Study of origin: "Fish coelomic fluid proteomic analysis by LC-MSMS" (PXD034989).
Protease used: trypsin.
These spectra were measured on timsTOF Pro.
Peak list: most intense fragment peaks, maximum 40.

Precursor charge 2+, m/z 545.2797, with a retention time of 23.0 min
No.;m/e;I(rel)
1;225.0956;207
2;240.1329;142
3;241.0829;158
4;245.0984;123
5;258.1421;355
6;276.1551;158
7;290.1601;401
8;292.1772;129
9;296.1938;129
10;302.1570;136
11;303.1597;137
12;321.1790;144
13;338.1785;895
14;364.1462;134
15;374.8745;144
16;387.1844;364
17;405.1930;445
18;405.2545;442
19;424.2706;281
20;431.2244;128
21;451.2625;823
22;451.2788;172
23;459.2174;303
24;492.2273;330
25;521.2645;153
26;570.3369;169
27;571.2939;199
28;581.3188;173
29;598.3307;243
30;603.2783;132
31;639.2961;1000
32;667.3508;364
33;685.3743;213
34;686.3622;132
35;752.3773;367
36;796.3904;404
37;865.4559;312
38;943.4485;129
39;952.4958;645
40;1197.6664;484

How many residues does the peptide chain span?
9 residues in total.

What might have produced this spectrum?
HSLIFSEEK
Match probability: 0.99
Other candidates: none in contention

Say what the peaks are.
639.2961 -> y5 | 338.1785 -> b3 | 451.2625 -> b4 | 952.4958 -> y8 | 405.1930 -> y3 | 796.3904 -> b7-H2O | 752.3773 -> y6 | 387.1844 -> y3-H2O | 667.3508 -> b6-H2O | 258.1421 -> y2-H2O | 492.2273 -> y4 | 865.4559 -> y7 | 598.3307 -> b5 | 685.3743 -> b6 | 225.0956 -> b2 | 570.3369 -> a5 | 276.1551 -> y2 | 364.1462 -> FSE internal | 943.4485 -> b8